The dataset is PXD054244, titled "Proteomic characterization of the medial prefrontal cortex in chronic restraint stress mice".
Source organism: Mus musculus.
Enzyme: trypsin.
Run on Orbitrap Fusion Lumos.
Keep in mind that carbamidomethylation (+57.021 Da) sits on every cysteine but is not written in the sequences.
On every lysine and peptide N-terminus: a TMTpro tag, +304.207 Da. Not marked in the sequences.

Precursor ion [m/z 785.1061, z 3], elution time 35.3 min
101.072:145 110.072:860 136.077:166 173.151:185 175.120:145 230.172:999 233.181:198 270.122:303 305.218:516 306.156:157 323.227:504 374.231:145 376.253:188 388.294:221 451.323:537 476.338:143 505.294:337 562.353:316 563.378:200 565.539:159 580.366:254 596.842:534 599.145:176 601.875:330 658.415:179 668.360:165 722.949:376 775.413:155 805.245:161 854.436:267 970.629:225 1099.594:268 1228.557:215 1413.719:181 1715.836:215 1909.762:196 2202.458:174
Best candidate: AEYADCVDKLEK, 99%
Calculated mass: 2352.2817 Da
Mass error: +6.3 ppm
Matched intensity: 30%
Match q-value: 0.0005
Protein match: Nucleoporin NUP188 (Nup188, Q6ZQH8)
Residues: 156-167
Peak annotations: 451.323 = y1 +K | 580.366 = y2 +E | 563.378 = y4 2+ +KL | 376.253 = b1 +A | 505.294 = b2 +E | 668.360 = b3 +Y | 854.436 = b5 +AD | 1228.557 = b8 +CVD | 562.353 = y2-H2O | 136.077 = immonium Y | 305.218 = whole tag